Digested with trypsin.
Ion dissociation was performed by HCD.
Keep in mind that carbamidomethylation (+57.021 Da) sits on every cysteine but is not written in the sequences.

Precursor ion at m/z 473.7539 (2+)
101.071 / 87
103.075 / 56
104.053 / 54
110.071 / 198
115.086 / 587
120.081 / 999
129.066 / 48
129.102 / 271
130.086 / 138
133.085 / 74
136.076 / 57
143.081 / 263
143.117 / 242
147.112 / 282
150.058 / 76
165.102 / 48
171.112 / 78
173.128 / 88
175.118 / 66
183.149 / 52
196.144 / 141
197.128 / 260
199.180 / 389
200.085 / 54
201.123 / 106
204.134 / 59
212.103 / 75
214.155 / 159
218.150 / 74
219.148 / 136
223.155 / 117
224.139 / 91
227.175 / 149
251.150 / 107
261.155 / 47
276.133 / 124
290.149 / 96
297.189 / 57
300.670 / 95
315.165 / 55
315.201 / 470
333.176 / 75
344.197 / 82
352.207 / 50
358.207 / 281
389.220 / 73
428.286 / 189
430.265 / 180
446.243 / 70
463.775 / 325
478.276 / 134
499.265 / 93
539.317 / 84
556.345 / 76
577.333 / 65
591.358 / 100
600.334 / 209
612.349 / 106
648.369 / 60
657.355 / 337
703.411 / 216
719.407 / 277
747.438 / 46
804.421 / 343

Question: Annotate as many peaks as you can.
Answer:
147.112: y1
204.134: y2
333.176: y3
600.334: y6
300.670: y6++
657.355: y7
804.421: y8
143.081: b1
290.149: b2
129.102: y1-H2O
130.086: y1-NH3
315.165: y3-H2O
115.086: a1
212.103: int. GPG
120.081: immonium F

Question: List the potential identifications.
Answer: (+43.01)-VFGPGIEGK [0.99]

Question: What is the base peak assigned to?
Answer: m/z 120.081 corresponds to immonium F, i.e. the immonium ion of phenylalanine.